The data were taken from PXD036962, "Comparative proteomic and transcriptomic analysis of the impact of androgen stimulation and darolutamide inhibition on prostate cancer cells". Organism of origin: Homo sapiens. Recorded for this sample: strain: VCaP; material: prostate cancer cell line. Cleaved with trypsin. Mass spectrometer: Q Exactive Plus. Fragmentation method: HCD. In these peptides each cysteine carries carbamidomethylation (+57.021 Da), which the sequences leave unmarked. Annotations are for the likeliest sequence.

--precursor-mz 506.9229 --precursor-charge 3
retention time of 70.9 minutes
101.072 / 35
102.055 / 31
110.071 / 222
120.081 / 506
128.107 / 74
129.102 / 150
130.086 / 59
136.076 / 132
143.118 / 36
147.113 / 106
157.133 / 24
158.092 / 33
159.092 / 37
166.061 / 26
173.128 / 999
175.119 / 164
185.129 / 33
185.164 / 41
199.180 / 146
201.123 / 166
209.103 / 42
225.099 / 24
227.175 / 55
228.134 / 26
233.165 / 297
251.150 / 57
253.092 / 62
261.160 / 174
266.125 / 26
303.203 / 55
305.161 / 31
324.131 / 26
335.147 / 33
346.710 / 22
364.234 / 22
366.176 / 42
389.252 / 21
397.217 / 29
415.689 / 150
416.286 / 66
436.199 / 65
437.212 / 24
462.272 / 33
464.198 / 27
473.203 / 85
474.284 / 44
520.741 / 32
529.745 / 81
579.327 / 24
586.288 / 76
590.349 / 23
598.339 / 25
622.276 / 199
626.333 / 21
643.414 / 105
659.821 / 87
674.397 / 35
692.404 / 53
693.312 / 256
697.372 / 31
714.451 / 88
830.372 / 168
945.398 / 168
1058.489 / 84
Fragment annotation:
  175.119 y1+ +R
  335.147 y2+ +C
  436.199 y3+ +T
  622.276 y4+ +W
  693.312 y5+ +A
  830.372 y6+ +H
  415.689 y6++
  945.398 y7+ +D
  473.203 y7++
  1058.489 y8+ +I
  529.745 y8++
  586.288 y9++ +L
  659.821 y10++ +F
  201.123 b2+ +SI
  158.092 y1-NH3+
  464.198 y7-H2O++
  520.741 y8-H2O++
  173.128 a2+
  199.180 internal LI-CO
  209.103 internal HA
  225.099 internal DH-CO
  227.175 internal LI
  233.165 internal IF-CO
  253.092 internal DH
  261.160 internal IF
  324.131 internal DHA
  366.176 internal IDH
  437.212 internal IDHA
  110.071 immonium H
  120.081 immonium F
  159.092 immonium W
Likeliest peptide: SIFLIDHAWTCR
Probability: 99%
Mods: only the fixed ones
Monoisotopic mass: 1517.7449 Da
Explained intensity: 74%
Bonds covered: 10 of 11
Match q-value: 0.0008
Protein: Tubulin--tyrosine ligase-like protein 12 (TTLL12, Q14166)
Species: Homo sapiens
Precursor neutral mass: 1517.747 Da